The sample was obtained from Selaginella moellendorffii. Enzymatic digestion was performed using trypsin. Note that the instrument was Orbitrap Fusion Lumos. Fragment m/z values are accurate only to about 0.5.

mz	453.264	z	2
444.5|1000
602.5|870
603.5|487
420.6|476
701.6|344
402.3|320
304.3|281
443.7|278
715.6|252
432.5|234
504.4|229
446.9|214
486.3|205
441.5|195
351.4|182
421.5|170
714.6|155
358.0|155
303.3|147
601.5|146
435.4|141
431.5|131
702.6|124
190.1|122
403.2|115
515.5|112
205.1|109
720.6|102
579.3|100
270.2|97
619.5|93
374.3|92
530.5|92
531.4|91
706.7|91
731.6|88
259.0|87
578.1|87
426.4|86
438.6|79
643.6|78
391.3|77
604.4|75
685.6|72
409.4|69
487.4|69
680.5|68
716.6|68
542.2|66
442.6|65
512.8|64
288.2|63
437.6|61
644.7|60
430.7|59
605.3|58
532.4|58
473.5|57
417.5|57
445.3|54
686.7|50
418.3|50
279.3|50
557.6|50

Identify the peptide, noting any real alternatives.
GFVSLVQR
Probability: 0.99

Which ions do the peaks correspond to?
303.3  y2
402.3  y3
515.5  y4
602.5  y5
701.6  y6
351.4  y6++
205.1  b2
304.3  b3
391.3  b4
504.4  b5
731.6  b7
486.3  b5-H2O
714.6  b7-NH3
444.5  p-H2O++
403.2  y3 iso1
487.4  b5-H2O iso1
702.6  y6 iso1

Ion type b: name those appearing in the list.
b2, b3, b4, b5 and b7.

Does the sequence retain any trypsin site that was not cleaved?
Missed cleavages: none.

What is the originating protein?
UTP--glucose-1-phosphate uridylyltransferase (SELMODRAFT_174313, D8RTW0), residues 32 to 39; number of other genes with the same peptide: 1.

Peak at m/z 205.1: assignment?
The peak at m/z 205.1 is assigned to b2, which represents the first 2 residues (GF), charge 1+.